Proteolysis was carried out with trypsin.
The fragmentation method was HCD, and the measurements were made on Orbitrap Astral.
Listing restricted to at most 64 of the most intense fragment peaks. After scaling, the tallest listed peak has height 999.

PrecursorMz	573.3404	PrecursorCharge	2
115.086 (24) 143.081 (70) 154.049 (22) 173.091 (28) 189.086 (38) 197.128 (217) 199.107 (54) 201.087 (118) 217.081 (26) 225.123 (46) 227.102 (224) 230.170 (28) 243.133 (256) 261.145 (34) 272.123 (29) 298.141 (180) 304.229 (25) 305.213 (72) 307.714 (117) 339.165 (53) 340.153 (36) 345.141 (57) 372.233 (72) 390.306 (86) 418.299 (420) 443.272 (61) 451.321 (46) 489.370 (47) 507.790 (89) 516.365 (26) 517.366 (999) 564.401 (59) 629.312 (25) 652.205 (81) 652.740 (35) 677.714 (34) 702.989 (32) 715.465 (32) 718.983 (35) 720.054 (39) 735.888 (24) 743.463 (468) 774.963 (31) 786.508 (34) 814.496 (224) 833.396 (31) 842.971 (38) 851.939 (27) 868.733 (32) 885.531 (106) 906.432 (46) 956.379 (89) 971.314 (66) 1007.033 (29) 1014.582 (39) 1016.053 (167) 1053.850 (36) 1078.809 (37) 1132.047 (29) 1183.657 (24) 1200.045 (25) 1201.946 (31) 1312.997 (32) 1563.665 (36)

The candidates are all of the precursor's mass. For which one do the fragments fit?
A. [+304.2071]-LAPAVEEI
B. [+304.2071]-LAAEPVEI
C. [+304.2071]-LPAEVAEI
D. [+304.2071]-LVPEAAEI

D; [+304.2071]-LVPEAAEI. Compare the matched b and y ions: 4 for A, 4 for B, 5 for C and 8 for D.

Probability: 99%
Identified fragments: 115.086 (int. AA-CO), 143.081 (int. AA), 173.091 (int. EA-CO), 197.128 (int. VP), 199.107 (int. PE-CO), 201.087 (int. EA), 227.102 (int. PE), 243.133 (y2-H2O), 261.145 (y2), 272.123 (int. EAA), 298.141 (int. PEA), 305.213 (intact tag), 390.306 (a1), 418.299 (b1), 489.370 (a2), 517.366 (b2), 629.312 (y6), 715.465 (a4), 743.463 (b4), 786.508 (a5), 814.496 (b5), 885.531 (b6), 1014.582 (b7)